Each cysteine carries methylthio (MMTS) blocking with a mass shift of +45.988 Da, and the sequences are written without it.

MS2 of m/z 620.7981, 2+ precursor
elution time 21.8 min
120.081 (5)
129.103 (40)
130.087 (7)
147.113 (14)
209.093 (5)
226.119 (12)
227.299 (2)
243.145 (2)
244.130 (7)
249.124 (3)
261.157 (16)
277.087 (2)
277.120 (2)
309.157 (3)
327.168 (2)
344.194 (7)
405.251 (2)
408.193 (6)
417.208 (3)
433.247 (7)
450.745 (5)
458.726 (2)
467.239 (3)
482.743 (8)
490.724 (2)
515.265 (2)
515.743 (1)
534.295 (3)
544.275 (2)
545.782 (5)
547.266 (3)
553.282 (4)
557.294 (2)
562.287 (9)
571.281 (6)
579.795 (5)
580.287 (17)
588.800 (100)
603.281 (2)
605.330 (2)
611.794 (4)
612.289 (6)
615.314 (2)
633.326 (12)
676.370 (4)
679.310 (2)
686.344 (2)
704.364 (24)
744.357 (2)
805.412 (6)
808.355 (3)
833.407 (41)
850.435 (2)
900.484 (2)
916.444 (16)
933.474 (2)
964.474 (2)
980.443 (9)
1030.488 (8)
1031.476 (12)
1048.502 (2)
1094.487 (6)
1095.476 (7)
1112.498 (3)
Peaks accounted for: 147.11 y1 +K, 261.16 y2 +N, 408.19 y3 +M(ox), 679.31 y6 +AAE, 808.36 y7 +E, 964.47 y8 +K(me2), 482.74 y8(2+), 547.27 y9(2+) +E, 277.12 b2 +FE, 433.25 b3 +K(me2), 562.29 b4 +E, 633.33 b5 +A, 704.36 b6 +A, 833.41 b7 +E, 417.21 b7(2+), 980.44 b8 +M(ox), 490.72 b8(2+), 1094.49 b9 +N, 129.10 y1-H2O, 130.09 y1-NH3, 243.15 y2-H2O, 244.13 y2-NH3, 344.19 y3-CH4SO, 744.36 y7-CH4SO, 900.48 y8-CH4SO, 450.75 y8-CH4SO(2+), 515.27 y9-CH4SO(2+), 544.28 b4-H2O, 615.31 b5-H2O, 916.44 b8-CH4SO, 1030.49 b9-CH4SO, 249.12 a2, 405.25 a3, 534.30 a4, 605.33 a5, 676.37 a6, 805.41 a7, 588.80 p-CH4SO(2+), 611.79 p-H2O(2+), 612.29 p-NH3(2+), 277.09 internal EM(ox), 120.08 imm F
Match: FEK(me2)EAAEM(ox)NK, probability 90%
Molecular formula: C53H85N13O19S
Calculated mass: 1239.5805 Da
Precursor mass error: +0.9 ppm
Intensity explained: 80%
Order taken from the database: none

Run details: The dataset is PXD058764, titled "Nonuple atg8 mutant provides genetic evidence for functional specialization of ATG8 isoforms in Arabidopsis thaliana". Sample organism: Arabidopsis thaliana. Recorded for this sample: strain: Col-0; material: seedlings, 7-day-old; extract: streptavidin pull-down of biotinylated proteins, on-bead trypsin digest. Enzyme used for proteolysis: trypsin. Instrument: Orbitrap Exploris 480, HCD.